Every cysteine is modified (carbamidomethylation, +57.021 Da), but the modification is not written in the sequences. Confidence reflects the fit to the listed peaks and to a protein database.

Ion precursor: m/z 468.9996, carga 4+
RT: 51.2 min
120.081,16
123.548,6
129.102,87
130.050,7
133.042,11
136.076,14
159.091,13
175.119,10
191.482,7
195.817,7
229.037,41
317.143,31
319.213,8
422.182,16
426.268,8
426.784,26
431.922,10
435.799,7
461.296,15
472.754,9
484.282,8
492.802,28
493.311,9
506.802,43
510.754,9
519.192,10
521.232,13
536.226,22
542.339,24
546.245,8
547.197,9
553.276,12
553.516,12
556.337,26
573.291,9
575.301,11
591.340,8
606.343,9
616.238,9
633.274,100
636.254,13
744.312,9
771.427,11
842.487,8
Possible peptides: {"KIVLRLECVEPNCRS": "90%"}
Calculated monoisotopic mass: 1871.9710 Da; Error: -0.9 ppm; Intensity explained: 37%; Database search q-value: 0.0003; Stretches of unproven order: K1-E7, C13-S15
What each peak is: 133.04 C(cam) immonium | 317.14 y5^2 | 422.18 y3 | 426.78 b7^2 | 506.80 b8^2 | 536.23 y4 | 556.34 b9^2 | 633.27 y5 | 744.31 y6-H2O

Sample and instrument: Origin (species): Homo sapiens. Conditions of this sample: material: frontal cortex; clinical group: Alzheimer's disease. The peptides result from digestion with Lys-N. Fragmentation by HCD; spectra measured on Orbitrap Eclipse.